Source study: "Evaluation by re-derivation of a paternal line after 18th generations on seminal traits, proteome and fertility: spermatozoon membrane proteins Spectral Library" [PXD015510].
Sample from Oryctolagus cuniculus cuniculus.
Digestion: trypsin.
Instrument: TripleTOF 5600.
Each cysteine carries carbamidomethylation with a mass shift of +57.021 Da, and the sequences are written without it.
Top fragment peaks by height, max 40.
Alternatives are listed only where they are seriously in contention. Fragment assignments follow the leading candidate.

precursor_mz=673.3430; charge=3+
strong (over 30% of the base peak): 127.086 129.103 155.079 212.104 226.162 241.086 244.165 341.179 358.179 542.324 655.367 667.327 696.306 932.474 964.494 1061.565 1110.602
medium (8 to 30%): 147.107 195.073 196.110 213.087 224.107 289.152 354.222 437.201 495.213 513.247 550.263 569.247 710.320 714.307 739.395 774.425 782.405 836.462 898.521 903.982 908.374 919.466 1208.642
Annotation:
mz,ion
244.165,y2
542.324,y5
898.521,y8
1110.602,y10
782.405,y15(2+)
903.982,y18(2+)
932.474,y19(2+)
155.079,b2
212.104,b3
714.307,b9
129.103,y1-H2O
696.306,b9-H2O
127.086,a2
341.179,internal PDK
Candidate: GPGGSVDSGPPPDKEVGIQPK
Est. probability: 0.90
Chemical formula: C87H140N24O31
Calculated mass: 2017.0116 Da
Intensity explained: 46%
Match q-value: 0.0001
Organism: Oryctolagus cuniculus
Neutral mass: 2017.007 Da